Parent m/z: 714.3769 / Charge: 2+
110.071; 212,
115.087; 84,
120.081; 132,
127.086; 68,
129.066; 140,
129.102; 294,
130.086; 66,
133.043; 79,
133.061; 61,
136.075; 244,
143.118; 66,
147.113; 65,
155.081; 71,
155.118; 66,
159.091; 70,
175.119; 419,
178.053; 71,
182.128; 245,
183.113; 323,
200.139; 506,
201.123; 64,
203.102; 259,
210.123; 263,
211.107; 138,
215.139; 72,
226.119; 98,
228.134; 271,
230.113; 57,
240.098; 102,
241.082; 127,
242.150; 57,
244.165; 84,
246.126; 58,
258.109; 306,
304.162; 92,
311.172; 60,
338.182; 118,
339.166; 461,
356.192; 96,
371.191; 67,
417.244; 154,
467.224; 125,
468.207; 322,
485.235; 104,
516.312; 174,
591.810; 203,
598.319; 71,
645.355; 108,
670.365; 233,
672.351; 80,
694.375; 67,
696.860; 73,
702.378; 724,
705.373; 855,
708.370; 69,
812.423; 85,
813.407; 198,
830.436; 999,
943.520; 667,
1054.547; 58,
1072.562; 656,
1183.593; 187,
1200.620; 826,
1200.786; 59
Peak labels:
mz,ion
175.119,y1 +R
304.162,y2 +E
417.244,y3 +L
516.312,y4 +V
645.355,y5 +E
702.378,y6 +G
830.436,y7 +Q
943.520,y8 +I
1072.562,y9 +E
1200.620,y10 +Q
228.134,b2 +QV
356.192,b3 +Q
485.235,b4 +E
598.319,b5 +I
812.423,y7-H2O
813.407,y7-NH3
1054.547,y9-H2O
1183.593,y10-NH3
591.810,y10-H2O²⁺
210.123,b2-H2O
211.107,b2-NH3
338.182,b3-H2O
339.166,b3-NH3
467.224,b4-H2O
468.207,b4-NH3
708.370,b6-H2O
200.139,a2
705.373,prec-H2O²⁺
230.113,int(QE-CO)
240.098,int(QE-H2O)
242.150,int(IQ)
258.109,int(QE)
371.191,int(QEI)
Matches:
- QVQEIQGEVLER (almost certain, 99%)
Chemical formula: C60H102N18O22
Explained intensity: 72%
Bond coverage: 10 of 11
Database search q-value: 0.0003

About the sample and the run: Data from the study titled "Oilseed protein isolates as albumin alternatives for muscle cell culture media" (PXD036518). Conditions of this sample: organism: Brassica napus; material: rapeseed protein isolate; extract: alkaline extraction, acid precipitation, soluble at pH 7.2, ultrafiltration 3 kDa. Proteins were digested with trypsin. Note that the data were acquired on Orbitrap Exploris 480 with HCD fragmentation.